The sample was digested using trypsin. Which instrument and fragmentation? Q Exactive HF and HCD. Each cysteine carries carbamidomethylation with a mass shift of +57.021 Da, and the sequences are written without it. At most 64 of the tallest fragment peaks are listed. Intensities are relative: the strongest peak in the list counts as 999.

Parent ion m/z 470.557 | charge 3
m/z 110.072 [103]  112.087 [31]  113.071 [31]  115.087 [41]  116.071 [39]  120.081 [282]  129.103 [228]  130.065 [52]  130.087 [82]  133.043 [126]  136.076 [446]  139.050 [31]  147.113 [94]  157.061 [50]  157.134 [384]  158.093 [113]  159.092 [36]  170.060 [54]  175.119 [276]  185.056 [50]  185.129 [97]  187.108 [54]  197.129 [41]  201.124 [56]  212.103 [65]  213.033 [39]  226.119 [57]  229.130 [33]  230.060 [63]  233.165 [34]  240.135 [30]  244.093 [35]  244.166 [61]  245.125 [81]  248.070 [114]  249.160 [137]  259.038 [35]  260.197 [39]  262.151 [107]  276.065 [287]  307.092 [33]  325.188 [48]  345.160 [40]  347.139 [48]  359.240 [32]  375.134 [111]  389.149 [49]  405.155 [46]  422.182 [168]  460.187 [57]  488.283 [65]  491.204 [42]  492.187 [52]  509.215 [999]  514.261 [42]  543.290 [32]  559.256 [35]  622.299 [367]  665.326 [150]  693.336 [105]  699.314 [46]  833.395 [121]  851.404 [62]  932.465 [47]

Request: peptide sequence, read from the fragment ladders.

The uncharged mass of the precursor at m/z 470.557 (3+) is 1408.649 Da.

y ions read from the C-terminal end; the starting point is water plus a proton (19.018):
y1 175.119: +156.101 = R
y2 262.151: +87.032 = S
y3 422.182: +160.031 = C(+57.02)
y4 509.215: +87.033 = S
y5 622.299: +113.084 = L/I
y6 693.336: +71.037 = A
y8 851.404: +158.068 = a gap that fits A + S, or G + T (order open)
Taking the last y ion from MH+ leaves 558.25 = an open gap

Beginning at a proton (1.007), read the b ions from the N-terminus:
b2 185.129: +184.122 = a gap that fits A + L/I (order open)
b3 345.160: +160.031 = C(+57.02)
b4 460.187: +115.027 = D
b5 559.256: +99.069 = V

These steps get as far as <gap 184.122>CDV<gap 158.068>ALSCSR, leaving the gaps open. Any L could be I.

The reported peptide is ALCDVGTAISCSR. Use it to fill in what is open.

- AL: calculated 184.121, observed 184.122
- GT: calculated 158.069, observed 158.068
The whole peptide comes to 1408.644 Da, against 1408.649 measured.

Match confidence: almost certain, 99%
Ions assigned: 509.215: y4, 157.134: a2, 622.299: y5, 276.065: internal CD, 175.119: y1, 422.182: y3, 133.043: imm C(cam), 833.395: y8-18, 248.070: internal SC, 158.093: y1-17, 375.134: internal CDV, 262.151: y2, 693.336: y6, 185.129: b2, 245.125: y2-17, 230.060: internal SC-18, 851.404: y8, 460.187: b4, 201.124: internal IS, 492.187: y4-17, 389.149: internal LCD, 932.465: y9-18, 699.314: b7-18, 405.155: y3-17, 491.204: y4-18, 345.160: b3, 559.256: b5, 112.087: imm R-17